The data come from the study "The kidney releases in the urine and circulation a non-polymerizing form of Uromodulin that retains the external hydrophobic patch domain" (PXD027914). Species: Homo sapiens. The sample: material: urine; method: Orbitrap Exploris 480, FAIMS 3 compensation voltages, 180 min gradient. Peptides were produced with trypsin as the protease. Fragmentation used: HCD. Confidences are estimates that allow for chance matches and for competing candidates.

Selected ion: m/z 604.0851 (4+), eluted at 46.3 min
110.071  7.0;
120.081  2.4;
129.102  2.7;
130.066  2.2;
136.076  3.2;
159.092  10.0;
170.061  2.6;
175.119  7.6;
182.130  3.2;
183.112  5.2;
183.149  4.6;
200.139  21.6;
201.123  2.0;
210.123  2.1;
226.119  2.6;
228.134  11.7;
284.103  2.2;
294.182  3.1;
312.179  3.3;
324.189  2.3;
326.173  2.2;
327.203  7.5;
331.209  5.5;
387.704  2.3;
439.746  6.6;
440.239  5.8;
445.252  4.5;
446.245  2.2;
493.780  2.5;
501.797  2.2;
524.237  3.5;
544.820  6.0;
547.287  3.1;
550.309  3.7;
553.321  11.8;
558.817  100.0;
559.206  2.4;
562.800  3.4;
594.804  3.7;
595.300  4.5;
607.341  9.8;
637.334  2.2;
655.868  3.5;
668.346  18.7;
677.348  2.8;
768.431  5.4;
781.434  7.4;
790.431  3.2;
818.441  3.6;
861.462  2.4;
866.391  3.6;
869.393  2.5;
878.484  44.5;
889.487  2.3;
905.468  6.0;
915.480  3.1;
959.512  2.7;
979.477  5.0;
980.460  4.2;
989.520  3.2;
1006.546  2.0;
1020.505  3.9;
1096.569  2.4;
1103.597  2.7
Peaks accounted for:
110.07 imm(H)
175.12 y1
200.14 a2
210.12 b2-H2O
226.12 PQ internal
228.13 b2
312.18 y2
326.17 PLD internal
327.20 b3
439.75 y7²⁺
440.24 y3
550.31 b11-NH3²⁺
553.32 y4
558.82 b11²⁺
607.34 b12²⁺
655.87 b13²⁺
668.35 y5
768.43 b15²⁺
781.43 y6
861.46 y7-NH3
878.48 y7
989.52 y8-NH3
1006.55 y8
1103.60 y9
Best candidate: NLVLHSARPGAPPPQPLDLQHR - very high, 99%
Modifications: none | Chemical formula: C107H173N35O29 | Theoretical neutral mass: 2412.3138 Da | Error: -1.1 ppm | Backbone bonds with an ion: 13 of 21 | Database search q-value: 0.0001 | Organism: Homo sapiens | Measured neutral mass: 2412.311 Da | Order not fixed by the main ion series: N1-L2, L4-A11